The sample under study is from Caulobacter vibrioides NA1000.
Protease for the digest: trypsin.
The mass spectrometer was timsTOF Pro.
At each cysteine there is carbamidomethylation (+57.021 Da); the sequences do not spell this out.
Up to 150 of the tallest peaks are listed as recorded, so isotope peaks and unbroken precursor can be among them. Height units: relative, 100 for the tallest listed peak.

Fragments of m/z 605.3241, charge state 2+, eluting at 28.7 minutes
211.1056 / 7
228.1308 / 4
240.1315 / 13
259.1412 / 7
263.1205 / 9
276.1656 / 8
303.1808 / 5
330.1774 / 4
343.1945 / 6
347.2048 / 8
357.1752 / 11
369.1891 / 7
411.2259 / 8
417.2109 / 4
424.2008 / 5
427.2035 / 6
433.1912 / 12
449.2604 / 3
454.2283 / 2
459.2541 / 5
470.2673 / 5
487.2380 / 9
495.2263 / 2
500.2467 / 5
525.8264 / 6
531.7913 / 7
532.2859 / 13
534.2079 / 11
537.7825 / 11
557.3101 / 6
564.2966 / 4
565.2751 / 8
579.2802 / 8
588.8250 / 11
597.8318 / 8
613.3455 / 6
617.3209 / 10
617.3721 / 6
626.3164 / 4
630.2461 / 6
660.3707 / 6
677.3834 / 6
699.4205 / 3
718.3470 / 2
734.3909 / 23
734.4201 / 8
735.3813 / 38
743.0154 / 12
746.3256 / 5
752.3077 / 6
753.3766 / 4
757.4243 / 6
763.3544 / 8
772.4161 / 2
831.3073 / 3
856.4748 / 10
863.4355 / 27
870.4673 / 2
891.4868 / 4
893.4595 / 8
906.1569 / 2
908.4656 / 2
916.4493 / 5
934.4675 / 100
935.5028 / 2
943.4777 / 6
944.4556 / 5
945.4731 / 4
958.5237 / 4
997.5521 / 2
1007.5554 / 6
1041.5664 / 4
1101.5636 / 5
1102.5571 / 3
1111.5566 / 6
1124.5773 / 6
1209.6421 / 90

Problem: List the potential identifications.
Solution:
1) FKAEGLFNQR (0.99)

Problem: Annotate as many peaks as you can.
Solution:
y8 934.47
y7 863.44
y6 734.39
b3 347.20
b2 276.17
y9²⁺ 531.79
b2-NH3 259.14
y5 677.38
y2 303.18
y8-H2O 916.45
b3-NH3 330.18
y3 417.21
y4 564.30
b8²⁺ 454.23

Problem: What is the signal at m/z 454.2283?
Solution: The ion b8²⁺ gives the peak at m/z 454.2283; it corresponds to the first 8 residues (FKAEGLFN), charge 2+.

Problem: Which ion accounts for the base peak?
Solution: The signal at m/z 934.4675 is annotated y8: the last 8 residues (AEGLFNQR), charge 1+.

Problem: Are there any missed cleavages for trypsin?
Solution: missed=1; after K2.

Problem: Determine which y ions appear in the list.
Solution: y2, y3, y4, y5, y6, y7, y8 and y9.